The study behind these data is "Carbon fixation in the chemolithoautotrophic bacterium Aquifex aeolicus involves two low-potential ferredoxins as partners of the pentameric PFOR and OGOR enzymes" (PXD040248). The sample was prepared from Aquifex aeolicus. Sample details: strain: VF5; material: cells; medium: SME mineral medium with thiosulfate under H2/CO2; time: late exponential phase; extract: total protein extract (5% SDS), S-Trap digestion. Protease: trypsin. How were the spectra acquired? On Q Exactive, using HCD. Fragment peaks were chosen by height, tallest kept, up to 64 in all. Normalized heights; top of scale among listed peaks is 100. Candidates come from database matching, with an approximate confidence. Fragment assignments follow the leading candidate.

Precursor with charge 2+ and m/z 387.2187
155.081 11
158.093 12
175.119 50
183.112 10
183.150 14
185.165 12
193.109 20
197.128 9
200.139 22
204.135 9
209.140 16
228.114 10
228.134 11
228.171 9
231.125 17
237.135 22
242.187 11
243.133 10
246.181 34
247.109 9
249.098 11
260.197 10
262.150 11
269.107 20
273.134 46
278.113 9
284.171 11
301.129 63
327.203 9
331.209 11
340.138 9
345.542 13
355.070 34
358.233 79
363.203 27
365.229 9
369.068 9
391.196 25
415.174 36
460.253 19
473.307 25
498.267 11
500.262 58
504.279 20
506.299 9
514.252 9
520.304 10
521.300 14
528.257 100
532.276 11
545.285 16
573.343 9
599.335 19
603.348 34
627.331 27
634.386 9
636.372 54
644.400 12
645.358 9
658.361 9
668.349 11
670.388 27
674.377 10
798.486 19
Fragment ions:
ion	m/z
y2 +VK	246.18
y5 +GGI	473.31
y6 +Y	636.37
b2 +HY	301.13
b4 +GG	415.17
b5 +I	528.26
b6 +V	627.33
y2-H2O	228.17
b3-H2O	340.14
a2	273.13
a5	500.26
a6	599.34
int(GGI)	228.13
int(YGG)	278.11
int(GGIV)	327.20
int(YGGI)	391.20
Hits:
* HYGGIVK [0.99]
PTMs: none; Chemical formula: C36H56N10O9; Calculated mass: 772.4232 Da; Explained intensity: 41%; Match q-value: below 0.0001; Protein: CRISPR associated protein Cas6 C-terminal domain-containing protein (aq_383, O66704); Position in protein: 192-198